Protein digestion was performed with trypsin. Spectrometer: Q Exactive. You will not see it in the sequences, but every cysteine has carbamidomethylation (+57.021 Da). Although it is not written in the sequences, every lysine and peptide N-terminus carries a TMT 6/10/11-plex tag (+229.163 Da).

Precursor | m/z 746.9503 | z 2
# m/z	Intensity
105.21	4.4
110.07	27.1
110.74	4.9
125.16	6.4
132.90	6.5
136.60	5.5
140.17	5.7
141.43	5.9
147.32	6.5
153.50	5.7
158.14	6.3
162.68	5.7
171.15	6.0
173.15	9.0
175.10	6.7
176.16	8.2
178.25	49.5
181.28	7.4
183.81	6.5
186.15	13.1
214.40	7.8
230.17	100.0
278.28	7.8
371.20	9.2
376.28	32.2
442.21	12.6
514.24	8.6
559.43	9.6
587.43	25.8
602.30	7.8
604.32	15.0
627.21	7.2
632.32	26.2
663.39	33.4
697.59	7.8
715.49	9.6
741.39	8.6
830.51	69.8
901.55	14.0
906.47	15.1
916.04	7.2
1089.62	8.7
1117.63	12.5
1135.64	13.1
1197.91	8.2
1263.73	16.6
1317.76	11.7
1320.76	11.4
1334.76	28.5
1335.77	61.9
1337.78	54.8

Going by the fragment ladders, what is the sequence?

The precursor has m/z 746.9503 and charge 2+, which gives a neutral mass of 1491.886 Da.

y series, C-terminal end first, starting from the mass of water plus a proton (19.018):
y1 376.28: +357.26 = K(+229.16)
y? 663.39: +287.11 = perhaps T + W (order unknown)
y? 906.47: +243.08 = perhaps D + Q, or E + N (order unknown)
Mass difference, last y ion to MH+: 586.42 = K(+229.16) with the terminal +229.16

b series from the N-terminal end, starting value H+ (1.007):
b1 587.43: +586.42 = K(+229.16) with the terminal +229.16
b2 715.49: +128.06 = Q
b3 830.51: +115.02 = D
b4 901.55: +71.04 = A
b6 1117.63: +216.08 = perhaps D + T, or E + S (order unknown)
Interval from the last b ion to the full peptide (MH+ less H2O): 357.25 = K(+229.16)

These steps get as far as KQDA<gap 216.08>K, leaving the gaps open.

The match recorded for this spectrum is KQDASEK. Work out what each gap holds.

SE weighs 216.075, for the gap of 216.08.
Total: 1491.887 Da calculated, 1491.886 Da from the precursor.

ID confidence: 90%
Matched peaks: 230.17 intact tag, 376.28 y1, 559.43 a1, 587.43 b1, 663.39 y4, 715.49 b2, 830.51 b3, 901.55 b4, 906.47 y6, 1089.62 a6, 1117.63 b6